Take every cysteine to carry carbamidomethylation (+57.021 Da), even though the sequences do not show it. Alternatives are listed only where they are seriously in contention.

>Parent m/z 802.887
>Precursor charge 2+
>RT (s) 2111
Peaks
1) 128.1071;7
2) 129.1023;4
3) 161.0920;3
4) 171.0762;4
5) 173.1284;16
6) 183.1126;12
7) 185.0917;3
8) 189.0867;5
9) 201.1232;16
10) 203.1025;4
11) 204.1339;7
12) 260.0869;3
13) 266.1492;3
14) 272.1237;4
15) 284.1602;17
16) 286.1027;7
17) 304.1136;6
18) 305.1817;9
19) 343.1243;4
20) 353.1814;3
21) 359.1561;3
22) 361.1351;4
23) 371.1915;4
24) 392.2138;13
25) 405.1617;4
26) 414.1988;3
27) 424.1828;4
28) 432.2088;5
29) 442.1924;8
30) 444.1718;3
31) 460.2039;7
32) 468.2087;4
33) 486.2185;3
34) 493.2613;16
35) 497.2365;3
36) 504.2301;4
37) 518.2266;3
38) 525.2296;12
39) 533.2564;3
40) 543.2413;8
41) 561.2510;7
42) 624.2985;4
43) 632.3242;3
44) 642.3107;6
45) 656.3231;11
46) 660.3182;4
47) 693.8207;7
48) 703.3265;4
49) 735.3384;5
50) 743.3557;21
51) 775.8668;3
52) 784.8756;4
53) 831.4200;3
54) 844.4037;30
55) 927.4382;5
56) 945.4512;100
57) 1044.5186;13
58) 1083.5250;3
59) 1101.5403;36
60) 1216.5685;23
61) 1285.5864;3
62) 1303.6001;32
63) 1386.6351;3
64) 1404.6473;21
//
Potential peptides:
#1 VTTSDGVTTSYTSTGK (prob. 0.99)
Mods: none | Molecular formula: C66H109N17O29 | Monoisotopic mass: 1603.7577 Da | Matched intensity: 85% | Stretches of unproven order: V1-T2, G15-K16
Interpreted peaks:
129.1023 → y1-18
161.0920 → internal-TS-28
171.0762 → internal-TS-18
173.1284 → a2
183.1126 → b2-18
185.0917 → internal-TT-18
189.0867 → internal-TS
201.1232 → b2
203.1025 → internal-TT
204.1339 → y2
260.0869 → internal-SDG
272.1237 → internal-DGV
284.1602 → b3-18
286.1027 → internal-TSD-18
304.1136 → internal-TSD
305.1817 → y3
359.1561 → internal-SDGV
361.1351 → internal-TSDG
371.1915 → b4-18
392.2138 → y4
405.1617 → internal-TTSD
486.2185 → b5-18
493.2613 → y5
504.2301 → b5
533.2564 → a6
543.2413 → b6-18
561.2510 → b6
632.3242 → a7
642.3107 → b7-18
656.3231 → y6
660.3182 → b7
693.8207 → y14-18(2+)
743.3557 → y7
844.4037 → y8
927.4382 → y9-18
945.4512 → y9
1044.5186 → y10
1083.5250 → y11-18
1101.5403 → y11
1216.5685 → y12
1285.5864 → y13-18
1303.6001 → y13
1386.6351 → y14-18
1404.6473 → y14

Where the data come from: Digestion was done with trypsin. Analysis was carried out on Q Exactive HF.